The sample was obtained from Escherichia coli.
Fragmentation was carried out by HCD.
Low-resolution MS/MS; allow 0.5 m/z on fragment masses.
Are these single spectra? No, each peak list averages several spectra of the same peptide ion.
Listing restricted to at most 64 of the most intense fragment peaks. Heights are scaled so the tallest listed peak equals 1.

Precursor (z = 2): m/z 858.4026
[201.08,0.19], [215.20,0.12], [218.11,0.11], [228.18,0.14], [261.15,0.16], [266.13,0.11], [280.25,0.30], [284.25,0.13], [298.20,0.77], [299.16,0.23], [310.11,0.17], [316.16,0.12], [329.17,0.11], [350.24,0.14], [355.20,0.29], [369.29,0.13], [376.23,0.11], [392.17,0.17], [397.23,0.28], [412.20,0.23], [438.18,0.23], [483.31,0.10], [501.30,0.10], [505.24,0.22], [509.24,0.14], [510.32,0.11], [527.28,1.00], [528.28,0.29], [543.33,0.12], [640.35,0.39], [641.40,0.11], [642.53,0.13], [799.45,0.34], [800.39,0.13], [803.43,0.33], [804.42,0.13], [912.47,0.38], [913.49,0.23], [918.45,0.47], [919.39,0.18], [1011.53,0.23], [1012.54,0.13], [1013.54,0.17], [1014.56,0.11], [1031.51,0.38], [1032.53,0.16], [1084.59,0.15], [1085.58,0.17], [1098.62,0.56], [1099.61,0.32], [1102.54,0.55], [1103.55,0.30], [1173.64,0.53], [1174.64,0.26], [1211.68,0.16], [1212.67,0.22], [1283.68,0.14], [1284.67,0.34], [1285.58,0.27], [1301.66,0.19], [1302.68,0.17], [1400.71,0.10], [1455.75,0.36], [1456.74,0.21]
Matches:
* IM[Oxidation]DELSVISC[Carbamidomethyl]DVYR (prob. 90%)
Monoisotopic mass: 1714.7906 Da | Matched intensity: 23% | Cleavages seen: 7 of 13 | Protein: Phosphoenolpyruvate carboxylase (ppc, P00864)
Peak assignments:
799.45,y6
912.47,y7
1011.53,y8
1098.62,y9
1211.68,y10
1455.75,y12
261.15,b2
376.23,b3
505.24,b4
800.39,y6 iso1
913.49,y7 iso1
1012.54,y8 iso1
1099.61,y9 iso1
1456.74,y12 iso1